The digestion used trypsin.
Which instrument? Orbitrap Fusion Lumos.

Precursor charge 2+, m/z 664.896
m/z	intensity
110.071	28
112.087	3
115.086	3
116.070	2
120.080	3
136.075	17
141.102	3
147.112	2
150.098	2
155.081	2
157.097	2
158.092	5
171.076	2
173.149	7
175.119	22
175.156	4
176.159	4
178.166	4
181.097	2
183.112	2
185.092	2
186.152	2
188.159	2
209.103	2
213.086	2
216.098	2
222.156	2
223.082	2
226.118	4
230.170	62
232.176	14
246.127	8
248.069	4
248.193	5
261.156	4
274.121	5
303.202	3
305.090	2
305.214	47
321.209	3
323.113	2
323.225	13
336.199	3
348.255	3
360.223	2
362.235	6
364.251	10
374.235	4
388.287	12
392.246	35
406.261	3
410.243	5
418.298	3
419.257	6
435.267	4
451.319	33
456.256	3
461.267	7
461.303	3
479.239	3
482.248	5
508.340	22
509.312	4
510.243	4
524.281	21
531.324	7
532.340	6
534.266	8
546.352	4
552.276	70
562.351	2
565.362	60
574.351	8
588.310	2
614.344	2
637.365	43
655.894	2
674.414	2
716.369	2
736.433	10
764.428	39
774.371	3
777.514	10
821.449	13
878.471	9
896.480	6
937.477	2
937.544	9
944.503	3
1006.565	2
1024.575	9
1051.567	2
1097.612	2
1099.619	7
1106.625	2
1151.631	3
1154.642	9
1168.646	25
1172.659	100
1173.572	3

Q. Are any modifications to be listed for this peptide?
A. Affirmative: a TMTpro tag on the N-terminus, carbamidomethylation on C2 and a TMTpro tag on K7.

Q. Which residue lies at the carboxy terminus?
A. Lysine [K].

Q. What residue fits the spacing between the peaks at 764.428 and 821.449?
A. Taking the difference yields 57.021, in agreement with glycine (G), residue mass 57.021.

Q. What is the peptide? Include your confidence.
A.
1) (tmtpro)-SC(cam)IVGGK(tmtpro), probability 0.90

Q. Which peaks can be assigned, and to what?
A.
m/z 305.21: tag ion
m/z 364.25: a1
m/z 392.25: b1
m/z 451.32: y1
m/z 508.34: y2
m/z 524.28: a2
m/z 534.27: b2-H2O
m/z 552.28: b2
m/z 565.36: y3
m/z 637.37: a3
m/z 655.89: precursor-H2O^2+
m/z 736.43: a4
m/z 764.43: b4
m/z 777.51: y5
m/z 821.45: b5
m/z 878.47: b6
m/z 937.54: y6

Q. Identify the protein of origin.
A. Reversion-inducing cysteine-rich protein with Kazal motifs (Reck, Q9Z0J1), residues 580 to 586.

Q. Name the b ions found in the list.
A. b1, b2, b4, b5 and b6.

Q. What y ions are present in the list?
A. y1, y2, y3, y5 and y6.

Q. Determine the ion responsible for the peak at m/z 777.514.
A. What appears at m/z 777.514 is y5, namely the last 5 residues (IVGGK), charge 1+.